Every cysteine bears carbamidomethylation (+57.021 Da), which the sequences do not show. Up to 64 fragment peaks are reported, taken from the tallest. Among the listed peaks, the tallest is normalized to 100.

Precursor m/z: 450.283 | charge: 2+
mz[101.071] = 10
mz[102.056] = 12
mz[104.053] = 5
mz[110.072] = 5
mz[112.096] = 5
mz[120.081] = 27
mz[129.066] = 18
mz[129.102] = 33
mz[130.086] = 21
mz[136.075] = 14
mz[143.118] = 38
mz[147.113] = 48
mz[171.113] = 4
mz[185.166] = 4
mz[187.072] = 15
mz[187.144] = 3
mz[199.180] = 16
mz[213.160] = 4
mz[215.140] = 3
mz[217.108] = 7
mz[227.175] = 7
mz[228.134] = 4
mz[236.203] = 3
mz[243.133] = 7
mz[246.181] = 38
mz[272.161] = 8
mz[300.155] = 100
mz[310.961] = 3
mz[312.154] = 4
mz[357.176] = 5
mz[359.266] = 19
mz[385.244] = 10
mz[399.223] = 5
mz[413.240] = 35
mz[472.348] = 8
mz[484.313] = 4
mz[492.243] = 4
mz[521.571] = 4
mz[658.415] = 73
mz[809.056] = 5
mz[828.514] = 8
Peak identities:
| m/z | ion |
|---|---|
| 147.113 | y1 |
| 246.181 | y2 |
| 359.266 | y3 |
| 472.348 | y4 |
| 658.415 | y6 |
| 828.514 | y8 |
| 129.066 | b2 |
| 129.102 | y1-H2O |
| 130.086 | y1-NH3 |
| 101.071 | a2 |
| 228.134 | int. GIG |
| 300.155 | int. IGE |
| 357.176 | int. GIGE |
| 413.240 | int. IGEI |
| 102.056 | immonium E |
Best candidate: AGIGEIIVK
Est. probability: 99%
Modifications: none
Formula: C41H74N10O12
Calculated mass: 898.5488 Da
Share of listed intensity explained: 67%
Cleavages seen: 7 of 8
Protein: Uncharacterized protein (TPE_2660, S5ZR32)
Precursor neutral mass: 898.551 Da
Order not fixed by the main ion series: G4-E5

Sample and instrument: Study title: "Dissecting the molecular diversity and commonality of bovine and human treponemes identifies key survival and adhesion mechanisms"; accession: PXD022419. The digestion used trypsin. Which instrument? Q Exactive.